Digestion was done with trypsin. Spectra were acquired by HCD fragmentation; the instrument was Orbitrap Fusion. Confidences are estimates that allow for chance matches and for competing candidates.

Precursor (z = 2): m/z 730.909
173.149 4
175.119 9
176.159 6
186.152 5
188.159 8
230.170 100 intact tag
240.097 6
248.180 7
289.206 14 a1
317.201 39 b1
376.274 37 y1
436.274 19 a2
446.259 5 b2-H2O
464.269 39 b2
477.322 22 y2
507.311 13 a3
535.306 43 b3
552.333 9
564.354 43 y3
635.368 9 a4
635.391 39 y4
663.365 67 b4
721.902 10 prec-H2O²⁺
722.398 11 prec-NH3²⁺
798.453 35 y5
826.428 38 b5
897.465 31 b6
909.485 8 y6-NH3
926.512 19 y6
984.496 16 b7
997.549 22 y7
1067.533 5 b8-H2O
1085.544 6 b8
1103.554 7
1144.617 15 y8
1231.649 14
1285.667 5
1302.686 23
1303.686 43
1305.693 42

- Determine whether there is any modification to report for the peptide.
  Yes, the peptide is modified: a TMT 6/10/11-plex tag on the N-terminus and a TMT 6/10/11-plex tag on K9.

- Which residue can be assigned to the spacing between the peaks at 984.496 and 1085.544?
  A difference of 101.048 is observed; it matches threonine (T), residue mass 101.048.

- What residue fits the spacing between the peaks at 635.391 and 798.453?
  The peaks are 163.062 apart, matching tyrosine (Y) with residue mass 163.063.

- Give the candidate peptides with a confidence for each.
  #1 (tmt)-SFAQYASTK(tmt) (99%)